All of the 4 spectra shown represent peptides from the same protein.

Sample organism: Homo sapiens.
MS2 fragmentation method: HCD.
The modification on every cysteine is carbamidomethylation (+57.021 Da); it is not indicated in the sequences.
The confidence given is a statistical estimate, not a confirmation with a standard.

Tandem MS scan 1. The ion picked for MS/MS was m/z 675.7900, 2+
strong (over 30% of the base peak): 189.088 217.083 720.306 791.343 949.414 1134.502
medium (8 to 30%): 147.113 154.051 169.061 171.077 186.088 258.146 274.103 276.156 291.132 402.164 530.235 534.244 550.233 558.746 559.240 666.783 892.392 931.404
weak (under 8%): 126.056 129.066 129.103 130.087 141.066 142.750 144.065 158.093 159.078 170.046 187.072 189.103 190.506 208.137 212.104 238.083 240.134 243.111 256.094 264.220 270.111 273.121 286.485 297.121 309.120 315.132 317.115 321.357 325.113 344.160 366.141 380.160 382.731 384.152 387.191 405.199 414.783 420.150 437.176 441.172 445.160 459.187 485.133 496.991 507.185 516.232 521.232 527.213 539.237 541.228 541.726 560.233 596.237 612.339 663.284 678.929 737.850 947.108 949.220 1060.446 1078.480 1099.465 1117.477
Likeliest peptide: SEGQGTAGEEEEK
Certainty: 99%
Interpreted peaks: 129.066 (internal-AG) | 129.103 (y1-H2O) | 130.087 (y1-NH3) | 141.066 (internal-GT-H2O) | 147.113 (y1) | 158.093 (internal-GQ-CO) | 159.078 (internal-GT) | 169.061 (internal-EG-H2O) | 186.088 (internal-GQ) | 187.072 (internal-EG) | 189.088 (a2) | 217.083 (b2) | 243.111 (internal-GQG) | 256.094 (b3-H2O) | 258.146 (y2-H2O) | 274.103 (b3) | 276.156 (y2) | 297.121 (internal-EGQ-H2O) | 315.132 (internal-EGQ) | 344.160 (internal-GQGT) | 384.152 (b4-H2O) | 387.191 (y3-H2O) | 402.164 (b4) | 405.199 (y3) | 441.172 (b5-H2O) | 445.160 (internal-GEEE) | 459.187 (b5) | 516.232 (y4-H2O) | 530.235 (y10-H2O++) | 534.244 (y4) | 539.237 (y10++) | 558.746 (y11-H2O++) | 559.240 (y11-NH3++) | 560.233 (b6) | 663.284 (y5) | 666.783 (prec-H2O++) | 720.306 (y6) | 791.343 (y7) | 892.392 (y8) | 931.404 (y9-H2O) | 949.414 (y9) | 1060.446 (y10-NH3) | 1117.477 (y11-NH3) | 1134.502 (y11)

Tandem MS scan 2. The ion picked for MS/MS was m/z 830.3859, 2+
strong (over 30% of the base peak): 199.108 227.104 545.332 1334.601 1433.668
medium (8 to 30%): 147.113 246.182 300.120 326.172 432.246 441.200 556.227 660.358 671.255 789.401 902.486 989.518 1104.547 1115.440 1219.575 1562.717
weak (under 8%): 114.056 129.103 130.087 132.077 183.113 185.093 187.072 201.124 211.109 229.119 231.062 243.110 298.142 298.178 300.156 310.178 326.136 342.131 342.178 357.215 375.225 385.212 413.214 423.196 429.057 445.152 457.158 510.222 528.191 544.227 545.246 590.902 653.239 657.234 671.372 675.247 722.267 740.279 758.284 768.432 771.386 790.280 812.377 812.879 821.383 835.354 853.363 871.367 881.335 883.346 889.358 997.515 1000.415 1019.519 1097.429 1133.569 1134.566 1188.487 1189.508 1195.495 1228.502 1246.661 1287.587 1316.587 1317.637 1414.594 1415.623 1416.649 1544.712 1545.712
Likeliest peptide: PEVDDDSIEDLGEVK
Certainty: 99%
Interpreted peaks: 129.103 (y1-H2O) | 130.087 (y1-NH3) | 147.113 (y1) | 183.113 (internal-SI-H2O) | 187.072 (internal-GE) | 199.108 (a2) | 201.124 (internal-SI) | 211.109 (internal-EV-H2O) | 227.104 (b2) | 229.119 (internal-EV) | 231.062 (internal-DD) | 246.182 (y2) | 298.178 (a3) | 300.156 (internal-LGE) | 326.172 (b3) | 357.215 (y3-H2O) | 375.225 (y3) | 432.246 (y4) | 441.200 (b4) | 545.332 (y5) | 556.227 (b5) | 653.239 (b6-H2O) | 660.358 (y6) | 671.255 (b6) | 740.279 (b7-H2O) | 758.284 (b7) | 771.386 (y7-H2O) | 789.401 (y7) | 821.383 (prec-H2O++) | 853.363 (b8-H2O) | 871.367 (b8) | 902.486 (y8) | 989.518 (y9) | 1000.415 (b9) | 1097.429 (b10-H2O) | 1104.547 (y10) | 1115.440 (b10) | 1219.575 (y11) | 1316.587 (y12-H2O) | 1334.601 (y12) | 1414.594 (b13) | 1416.649 (y13-NH3) | 1433.668 (y13) | 1544.712 (y14-H2O) | 1545.712 (y14-H2O isotope) | 1562.717 (y14)

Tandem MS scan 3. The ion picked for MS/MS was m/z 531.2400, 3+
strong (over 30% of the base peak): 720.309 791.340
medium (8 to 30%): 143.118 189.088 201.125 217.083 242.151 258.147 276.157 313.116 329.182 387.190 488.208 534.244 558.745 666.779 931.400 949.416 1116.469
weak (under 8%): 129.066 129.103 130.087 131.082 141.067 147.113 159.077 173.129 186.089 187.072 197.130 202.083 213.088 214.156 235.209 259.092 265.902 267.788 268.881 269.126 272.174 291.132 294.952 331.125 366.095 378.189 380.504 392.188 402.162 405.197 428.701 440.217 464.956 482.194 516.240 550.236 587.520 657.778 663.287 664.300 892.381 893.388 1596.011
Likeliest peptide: AGISEGQGTAGEEEEK
Certainty: 90%
Interpreted peaks: 129.066 (b2) | 129.103 (y1-H2O) | 130.087 (y1-NH3) | 131.082 (internal-GT-CO) | 141.067 (internal-GT-H2O) | 147.113 (y1) | 159.077 (internal-GT) | 173.129 (internal-IS-CO) | 186.089 (internal-GQ) | 187.072 (internal-EG) | 189.088 (internal-SE-CO) | 201.125 (internal-IS) | 214.156 (a3) | 217.083 (internal-SE) | 242.151 (b3) | 258.147 (y2-H2O) | 259.092 (internal-EE) | 276.157 (y2) | 329.182 (b4) | 387.190 (y3-H2O) | 402.162 (internal-SEGQ) | 405.197 (y3) | 440.217 (b5-H2O) | 516.240 (y4-H2O) | 534.244 (y4) | 558.745 (y11-H2O++) | 663.287 (y5) | 666.779 (y13-H2O++) | 720.309 (y6) | 791.340 (y7) | 892.381 (y8) | 931.400 (y9-H2O) | 949.416 (y9)

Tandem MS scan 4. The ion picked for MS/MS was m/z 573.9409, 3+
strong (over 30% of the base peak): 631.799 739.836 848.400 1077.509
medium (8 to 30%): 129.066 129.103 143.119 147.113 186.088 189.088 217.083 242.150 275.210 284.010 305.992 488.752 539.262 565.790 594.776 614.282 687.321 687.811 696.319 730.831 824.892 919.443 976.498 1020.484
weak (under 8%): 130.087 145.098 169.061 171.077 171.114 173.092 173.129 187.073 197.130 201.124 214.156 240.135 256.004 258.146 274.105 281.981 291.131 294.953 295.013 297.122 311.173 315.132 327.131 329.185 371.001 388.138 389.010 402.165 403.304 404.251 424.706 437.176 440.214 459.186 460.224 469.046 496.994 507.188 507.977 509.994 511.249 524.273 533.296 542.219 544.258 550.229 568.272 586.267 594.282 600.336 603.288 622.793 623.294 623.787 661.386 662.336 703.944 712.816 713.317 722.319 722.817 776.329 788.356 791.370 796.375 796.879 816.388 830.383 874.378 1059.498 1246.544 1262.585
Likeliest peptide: AGISEGQGTAGEEEEKK
Certainty: 99%
Interpreted peaks: 129.066 (b2) | 129.103 (y1-H2O) | 130.087 (y1-NH3) | 143.119 (internal-GI-CO) | 145.098 (internal-TA-CO) | 147.113 (y1) | 169.061 (internal-EG-H2O) | 171.114 (internal-GI) | 173.092 (internal-TA) | 173.129 (internal-IS-CO) | 186.088 (internal-GQ) | 187.073 (internal-EG) | 189.088 (internal-SE-CO) | 201.124 (internal-IS) | 214.156 (a3) | 217.083 (internal-SE) | 242.150 (b3) | 258.146 (y4-H2O++) | 274.105 (internal-SEG) | 275.210 (y2) | 297.122 (internal-EGQ-H2O) | 311.173 (b4-H2O) | 315.132 (internal-EGQ) | 329.185 (b4) | 388.138 (internal-EEE) | 402.165 (internal-SEGQ) | 404.251 (y3) | 424.706 (y7++) | 440.214 (b5-H2O) | 460.224 (y8++) | 533.296 (y4) | 539.262 (y10++) | 568.272 (prec-NH3+++) | 594.282 (y11-H2O++) | 594.776 (y11-NH3++) | 603.288 (y11++) | 622.793 (y12-H2O++) | 623.294 (y12-NH3++) | 631.799 (y12++) | 662.336 (y5) | 687.321 (y13-H2O++) | 687.811 (y13-NH3++) | 696.319 (y13++) | 730.831 (y14-H2O++) | 739.836 (y14++) | 791.370 (y6) | 796.375 (y15++) | 796.879 (y15++ isotope) | 816.388 (y16-NH3++) | 824.892 (y16++) | 830.383 (y7-H2O) | 848.400 (y7) | 919.443 (y8) | 1020.484 (y9) | 1059.498 (y10-H2O) | 1077.509 (y10) | 1262.585 (y12)

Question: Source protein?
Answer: Density-regulated protein (DENR, O43583).

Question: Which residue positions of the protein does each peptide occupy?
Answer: AGISEGQGTAGEEEEK (78-93), AGISEGQGTAGEEEEKK (78-94), SEGQGTAGEEEEK (81-93), PEVDDDSIEDLGEVK (183-197).

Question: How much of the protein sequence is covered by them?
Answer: 32/198 residues (16%).